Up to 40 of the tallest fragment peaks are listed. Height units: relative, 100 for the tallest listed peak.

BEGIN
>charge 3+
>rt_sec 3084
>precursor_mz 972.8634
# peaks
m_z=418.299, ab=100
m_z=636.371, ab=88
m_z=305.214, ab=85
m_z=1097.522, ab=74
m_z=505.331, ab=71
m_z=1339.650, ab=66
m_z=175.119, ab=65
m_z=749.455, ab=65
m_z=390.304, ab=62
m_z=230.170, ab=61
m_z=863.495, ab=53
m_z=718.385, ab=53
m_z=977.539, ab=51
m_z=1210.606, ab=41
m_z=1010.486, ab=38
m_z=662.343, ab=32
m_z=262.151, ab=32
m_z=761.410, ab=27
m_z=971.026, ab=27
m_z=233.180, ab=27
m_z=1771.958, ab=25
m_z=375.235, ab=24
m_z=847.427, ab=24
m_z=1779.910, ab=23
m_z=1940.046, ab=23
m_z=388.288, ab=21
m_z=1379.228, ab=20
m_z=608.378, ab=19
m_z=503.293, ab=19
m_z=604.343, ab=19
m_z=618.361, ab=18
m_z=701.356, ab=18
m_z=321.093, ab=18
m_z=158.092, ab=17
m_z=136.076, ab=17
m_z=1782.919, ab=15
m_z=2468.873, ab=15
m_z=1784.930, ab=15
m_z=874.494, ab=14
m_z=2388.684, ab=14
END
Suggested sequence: (tmtpro)-ISMINNPAK(tmtpro)EISYENTQISR - 99%
PTMs: a TMTpro tag on the N-terminus and a TMTpro tag on K9
Formula: C114[13C]14H212N30[15N]4O40S
Precursor mass error: +0.4 ppm
Matched intensity: 78%
Bonds covered: 18 of 19
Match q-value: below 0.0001
Protein: UDP-glucose:glycoprotein glucosyltransferase 1 (UGGT1, Q9NYU2)
Protein's organism: Homo sapiens
Precursor neutral mass: 2915.568 Da
Order taken from the database: P7-A8
Fragment ions: 136.076 immonium Y, 158.092 y1-NH3, 175.119 y1, 262.151 y2, 305.214 tag ion, 375.235 y3, 390.304 a1, 418.299 b1, 503.293 y4, 505.331 b2, 604.343 y5, 608.378 a3, 618.361 b3-H2O, 636.371 b3, 701.356 y6-NH3, 718.385 y6, 749.455 b4, 847.427 y7, 863.495 b5, 977.539 b6, 1010.486 y8, 1097.522 y9, 1210.606 y10, 1339.650 y11, 1771.958 y12, 1940.046 y14

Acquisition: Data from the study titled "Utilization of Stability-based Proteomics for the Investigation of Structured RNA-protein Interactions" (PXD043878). The sample originates from Homo sapiens. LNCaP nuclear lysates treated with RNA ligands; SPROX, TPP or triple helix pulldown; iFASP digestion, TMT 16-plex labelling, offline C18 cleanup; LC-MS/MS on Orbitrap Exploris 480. Conditions of this sample: strain: LNCaP; material: nuclear lysate. Cleavage enzyme: trypsin. Instrument: Orbitrap Exploris 480; fragmentation: HCD.